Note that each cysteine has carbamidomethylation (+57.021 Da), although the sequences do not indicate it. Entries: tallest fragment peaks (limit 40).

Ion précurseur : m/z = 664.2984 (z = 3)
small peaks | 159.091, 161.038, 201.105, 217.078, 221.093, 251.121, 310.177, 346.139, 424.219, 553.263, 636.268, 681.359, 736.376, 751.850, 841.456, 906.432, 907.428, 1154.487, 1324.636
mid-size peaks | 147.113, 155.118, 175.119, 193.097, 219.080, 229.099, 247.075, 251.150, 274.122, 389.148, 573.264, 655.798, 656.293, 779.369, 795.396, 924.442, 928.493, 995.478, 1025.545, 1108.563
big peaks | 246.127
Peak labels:
147.11,y1
310.18,y2
424.22,y3
553.26,y4
681.36,y5
795.40,y6
924.44,y7
995.48,y8
1108.56,y9
1324.64,y11
573.26,y14³⁺
274.12,b2
389.15,b3
906.43,y7-H2O
246.13,a2
219.08,DM-CO internal
247.08,DM internal
907.43,y7-H2O isotope
Putative IDs:
1) CLDMFSELAENKENYK: 99%
Formula: C85H131N21O30S2
Theoretical neutral mass: 1989.8812 Da
Explained intensity: 58%
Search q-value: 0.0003
From protein: Heat shock protein 90 (PF3D7_0708400, Q8IC05)
Taxon: Plasmodium falciparum
Residues whose order the peaks leave open: C1-L2, M4-F5, S6-E7

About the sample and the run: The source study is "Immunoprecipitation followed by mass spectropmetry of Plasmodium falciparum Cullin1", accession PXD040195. The sample was obtained from Plasmodium falciparum 3D7. Immunoprecipitation–mass spectrometry was used to identify interacting partners of Plasmodium falciparum cullin-1. GFP-Trap pull-downs from parasites expressing endogenously GFP-tagged PfCullin-1 were compared with pull-downs from a GFP-expressing control line, in three independent experiments. Sample conditions: material: parasite lysate (asexual erythrocytic stages); genotype: GFP-expressing control; treatment: GFP-Trap immunoprecipitation; time: asynchronous culture; medium: RPMI 1640-albumax with human erythrocytes; extract: GFP-Trap eluate, in-gel tryptic digest. Digestion of the proteins employed trypsin. The peptide ions were fragmented by HCD; the mass spectrometer was Q Exactive HF.